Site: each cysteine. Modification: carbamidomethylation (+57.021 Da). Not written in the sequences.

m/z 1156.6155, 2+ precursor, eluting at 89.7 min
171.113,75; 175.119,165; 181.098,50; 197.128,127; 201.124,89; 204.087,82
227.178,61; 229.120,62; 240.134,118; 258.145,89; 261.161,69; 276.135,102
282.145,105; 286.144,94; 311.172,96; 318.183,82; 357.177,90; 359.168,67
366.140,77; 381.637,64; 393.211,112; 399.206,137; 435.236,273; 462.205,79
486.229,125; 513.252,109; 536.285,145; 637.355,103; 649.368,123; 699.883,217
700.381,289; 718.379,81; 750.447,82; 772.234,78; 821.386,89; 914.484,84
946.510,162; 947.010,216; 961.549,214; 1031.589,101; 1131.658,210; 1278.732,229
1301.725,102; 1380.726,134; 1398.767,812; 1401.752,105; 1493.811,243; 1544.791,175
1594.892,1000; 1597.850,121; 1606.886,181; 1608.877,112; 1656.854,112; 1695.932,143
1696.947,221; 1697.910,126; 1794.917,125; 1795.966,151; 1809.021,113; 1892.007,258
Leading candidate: ISGYPGMLNTFGIAQLLTPYR, probability 0.99
Modifications: none
Molecular formula: C107H166N26O29S
Precursor mass error: +5.6 ppm
Matched intensity: 33%
Cleavages seen: 12 of 20
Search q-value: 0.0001
Fragment ions:
171.113,75 ?; 175.119,165 y1; 181.098,50 ?; 197.128,127 ?; 201.124,89 b2; 204.087,82 ?
227.178,61 ?; 229.120,62 ?; 240.134,118 b3-18; 258.145,89 b3; 261.161,69 ?; 276.135,102 ?
282.145,105 ?; 286.144,94 ?; 311.172,96 ?; 318.183,82 FGI internal; 357.177,90 ?; 359.168,67 ?
366.140,77 ?; 381.637,64 ?; 393.211,112 ?; 399.206,137 PGML internal; 435.236,273 y3; 462.205,79 ?
486.229,125 ?; 513.252,109 PGMLN internal; 536.285,145 y4; 637.355,103 ?; 649.368,123 y5; 699.883,217 ?
700.381,289 ?; 718.379,81 ?; 750.447,82 ?; 772.234,78 ?; 821.386,89 ?; 914.484,84 ?
946.510,162 y17^2+; 947.010,216 y17^2+ iso1; 961.549,214 y8; 1031.589,101 ?; 1131.658,210 y10; 1278.732,229 y11
1301.725,102 ?; 1380.726,134 ?; 1398.767,812 ?; 1401.752,105 ?; 1493.811,243 y13; 1544.791,175 ?
1594.892,1000 ?; 1597.850,121 ?; 1606.886,181 y14; 1608.877,112 ?; 1656.854,112 ?; 1695.932,143 ?
1696.947,221 ?; 1697.910,126 ?; 1794.917,125 ?; 1795.966,151 ?; 1809.021,113 ?; 1892.007,258 y17

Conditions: The sample was digested using trypsin. Fragmentation was carried out by HCD.